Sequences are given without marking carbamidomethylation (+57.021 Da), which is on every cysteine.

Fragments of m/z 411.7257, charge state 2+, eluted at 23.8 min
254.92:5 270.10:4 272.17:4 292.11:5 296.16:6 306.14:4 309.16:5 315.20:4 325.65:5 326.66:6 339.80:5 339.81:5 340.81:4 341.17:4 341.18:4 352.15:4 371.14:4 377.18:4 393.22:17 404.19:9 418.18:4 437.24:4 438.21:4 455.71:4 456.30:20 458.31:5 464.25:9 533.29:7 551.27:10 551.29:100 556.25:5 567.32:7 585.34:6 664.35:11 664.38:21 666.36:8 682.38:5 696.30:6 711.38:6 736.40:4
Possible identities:
#1 ASISAFAR | firm, 99%
Elemental formula: C36H59N11O11
Error: -3.3 ppm
Intensity explained: 47%
Protein: TonB-dependent receptor (CCNA_00615, A0A0H3C5V2)
Location: 171-178
Observed mass: 821.437 Da
Ions assigned:
306.14 internal SAF
341.18 b4-H2O
377.18 internal SAFA
393.22 y3
464.25 y4
533.29 y5-H2O
551.29 y5
664.38 y6

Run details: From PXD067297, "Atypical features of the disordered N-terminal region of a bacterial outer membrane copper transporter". The specimen is from Caulobacter vibrioides NA1000. Sample details: strain: NA1000; medium: PYE. Enzyme used for proteolysis: trypsin. Analysis was carried out on timsTOF Pro.